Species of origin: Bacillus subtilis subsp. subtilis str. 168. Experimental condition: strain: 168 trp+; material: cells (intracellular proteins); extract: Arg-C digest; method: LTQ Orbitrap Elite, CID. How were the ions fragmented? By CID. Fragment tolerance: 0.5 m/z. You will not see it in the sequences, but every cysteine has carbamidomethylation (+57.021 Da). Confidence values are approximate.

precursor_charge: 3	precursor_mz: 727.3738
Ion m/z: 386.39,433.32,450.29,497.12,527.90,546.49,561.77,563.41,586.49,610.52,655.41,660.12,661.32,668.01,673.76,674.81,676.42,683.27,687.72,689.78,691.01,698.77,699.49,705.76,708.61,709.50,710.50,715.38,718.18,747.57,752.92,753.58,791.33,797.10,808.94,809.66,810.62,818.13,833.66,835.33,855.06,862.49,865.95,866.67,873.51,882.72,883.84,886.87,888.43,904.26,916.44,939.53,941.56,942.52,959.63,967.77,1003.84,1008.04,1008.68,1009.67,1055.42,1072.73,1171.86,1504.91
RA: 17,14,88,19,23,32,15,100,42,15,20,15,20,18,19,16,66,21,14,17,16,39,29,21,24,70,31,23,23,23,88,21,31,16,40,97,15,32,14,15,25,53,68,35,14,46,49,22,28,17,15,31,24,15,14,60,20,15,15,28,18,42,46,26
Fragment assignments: y4 (563.41); b15^2 (809.66); y3 (450.29); b14^2 (752.92); b16^2 (865.95); y5 (676.42); y17^2 (967.77); y7 (862.49); b11 (1171.86); y15^2 (882.72); b10 (1072.73); b11^2 (586.49); y14^2 (818.13); b5 (546.49); y8 (1009.67); b14 (1504.91); b13-18^2 (708.61); y6 (747.57); b10-18^2 (527.90); b18^2 (1003.84); b12^2 (660.12); y3-17 (433.32)
Call: VFGIEPNESVVFDAILM[Oxidation]QR
ID confidence: 0.99
Formula: C98H154N24O30S; Theoretical neutral mass: 2179.0983 Da; Error: +0.6 ppm; Intensity explained: 52%; Bonds covered: 11 of 18; Species: Bacillus subtilis; Cleavage: one end was not made by the enzyme; Residues the ladder does not order: V1-F2, G3-I4, P6-V10, M17-Q18